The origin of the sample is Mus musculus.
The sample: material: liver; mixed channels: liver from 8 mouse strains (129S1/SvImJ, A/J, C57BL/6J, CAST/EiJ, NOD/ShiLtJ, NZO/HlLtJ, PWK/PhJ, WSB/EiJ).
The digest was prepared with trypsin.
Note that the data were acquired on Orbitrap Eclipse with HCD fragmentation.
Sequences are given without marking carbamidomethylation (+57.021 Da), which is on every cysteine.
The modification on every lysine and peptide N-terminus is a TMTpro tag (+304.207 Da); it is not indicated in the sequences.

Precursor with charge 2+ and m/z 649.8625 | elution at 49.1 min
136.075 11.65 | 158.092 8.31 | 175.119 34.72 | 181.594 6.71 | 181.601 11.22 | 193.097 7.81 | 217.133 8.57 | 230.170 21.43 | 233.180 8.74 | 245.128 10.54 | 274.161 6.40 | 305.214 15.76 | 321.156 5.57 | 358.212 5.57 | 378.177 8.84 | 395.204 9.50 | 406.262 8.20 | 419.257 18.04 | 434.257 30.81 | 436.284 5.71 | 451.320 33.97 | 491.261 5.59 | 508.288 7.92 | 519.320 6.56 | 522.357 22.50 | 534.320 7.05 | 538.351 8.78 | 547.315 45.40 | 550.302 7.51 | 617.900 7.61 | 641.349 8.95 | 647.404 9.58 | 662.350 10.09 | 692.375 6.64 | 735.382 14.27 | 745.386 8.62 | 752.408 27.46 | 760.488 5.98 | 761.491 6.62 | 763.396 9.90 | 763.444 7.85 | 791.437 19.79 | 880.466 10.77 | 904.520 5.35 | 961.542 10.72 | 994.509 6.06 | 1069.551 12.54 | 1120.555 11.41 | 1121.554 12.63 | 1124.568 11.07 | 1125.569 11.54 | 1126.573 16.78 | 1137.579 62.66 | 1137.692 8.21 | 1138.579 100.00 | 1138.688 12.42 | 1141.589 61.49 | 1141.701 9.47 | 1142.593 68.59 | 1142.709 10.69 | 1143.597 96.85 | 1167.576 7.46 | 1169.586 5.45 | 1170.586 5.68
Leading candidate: NQPFLGYR [0.99]
Modified residues: only the fixed ones
Precursor mass error: +0.1 ppm
Protein: Long-chain fatty acid transport protein 5 (Slc27a5, Q4LDG0)
Position in protein: 501-508
Residues the ladder does not order: P3-F4
Fragment matches:
136.075 11.65 <imm Y> | 158.092 8.31 <y1-NH3> | 175.119 34.72 <y1> | 181.594 6.71 <none> | 181.601 11.22 <none> | 193.097 7.81 <none> | 217.133 8.57 <none> | 230.170 21.43 <none> | 233.180 8.74 <none> | 245.128 10.54 <none> | 274.161 6.40 <none> | 305.214 15.76 <intact tag> | 321.156 5.57 <y2-NH3> | 358.212 5.57 <internal-PFL> | 378.177 8.84 <y3-NH3> | 395.204 9.50 <y3> | 406.262 8.20 <none> | 419.257 18.04 <b1> | 434.257 30.81 <none> | 436.284 5.71 <none> | 451.320 33.97 <none> | 491.261 5.59 <y4-NH3> | 508.288 7.92 <y4> | 519.320 6.56 <a2> | 522.357 22.50 <none> | 534.320 7.05 <none> | 538.351 8.78 <none> | 547.315 45.40 <b2> | 550.302 7.51 <none> | 617.900 7.61 <none> | 641.349 8.95 <precursor-NH3^2> | 647.404 9.58 <none> | 662.350 10.09 <none> | 692.375 6.64 <none> | 735.382 14.27 <y6-NH3> | 745.386 8.62 <none> | 752.408 27.46 <y6> | 760.488 5.98 <none> | 761.491 6.62 <none> | 763.396 9.90 <none> | 763.444 7.85 <a4> | 791.437 19.79 <b4> | 880.466 10.77 <y7> | 904.520 5.35 <b5> | 961.542 10.72 <b6> | 994.509 6.06 <none> | 1069.551 12.54 <none> | 1120.555 11.41 <none> | 1121.554 12.63 <none> | 1124.568 11.07 <none> | 1125.569 11.54 <none> | 1126.573 16.78 <none> | 1137.579 62.66 <none> | 1137.692 8.21 <none> | 1138.579 100.00 <none> | 1138.688 12.42 <none> | 1141.589 61.49 <none> | 1141.701 9.47 <none> | 1142.593 68.59 <none> | 1142.709 10.69 <none> | 1143.597 96.85 <none> | 1167.576 7.46 <none> | 1169.586 5.45 <none> | 1170.586 5.68 <none>